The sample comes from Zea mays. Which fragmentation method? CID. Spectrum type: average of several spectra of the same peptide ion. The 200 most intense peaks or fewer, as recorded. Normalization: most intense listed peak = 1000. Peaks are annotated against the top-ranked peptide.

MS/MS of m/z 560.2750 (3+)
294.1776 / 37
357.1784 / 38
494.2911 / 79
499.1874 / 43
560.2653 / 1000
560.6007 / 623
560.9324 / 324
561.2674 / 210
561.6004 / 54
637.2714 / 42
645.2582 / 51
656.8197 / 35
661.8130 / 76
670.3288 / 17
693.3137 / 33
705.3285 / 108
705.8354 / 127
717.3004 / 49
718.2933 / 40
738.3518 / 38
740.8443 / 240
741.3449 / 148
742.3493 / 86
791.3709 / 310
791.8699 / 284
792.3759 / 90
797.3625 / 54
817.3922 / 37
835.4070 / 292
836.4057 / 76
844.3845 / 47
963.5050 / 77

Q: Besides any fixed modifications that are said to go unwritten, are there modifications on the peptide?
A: Yes, it bears carbamidomethylation on C5.

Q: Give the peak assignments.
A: 294.1776 is y2 | 494.2911 is y4 | 738.3518 is y6 | 835.4070 is y7 | 963.5050 is y8 | 661.8130 is y11++ | 705.3285 is y12++ | 740.8443 is y13++ | 791.3709 is y14++ | 645.2582 is b6 | 844.3845 is b8 | 693.3137 is b13++ | 817.3922 is y7-H2O | 499.1874 is b5-H2O | 560.2653 is precursor+++ | 560.6007 is precursor+++ iso1 | 560.9324 is precursor+++ iso2 | 561.2674 is precursor+++ iso3 | 705.8354 is y12++ iso1 | 741.3449 is y13++ iso1 | 791.8699 is y14++ iso1 | 792.3759 is y14++ iso2 | 836.4057 is y7 iso1

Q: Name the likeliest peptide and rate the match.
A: {"PTASC[+57.0215]QAKPEDSLFK": 0.99}

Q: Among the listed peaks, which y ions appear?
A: y2, y4, y6, y7, y8, y11, y12, y13 and y14.

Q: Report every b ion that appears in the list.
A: b6, b8 and b13.

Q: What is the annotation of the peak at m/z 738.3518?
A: Ion: y6. m/z: 738.3518. Corresponds to the last 6 residues (EDSLFK), charge 1+.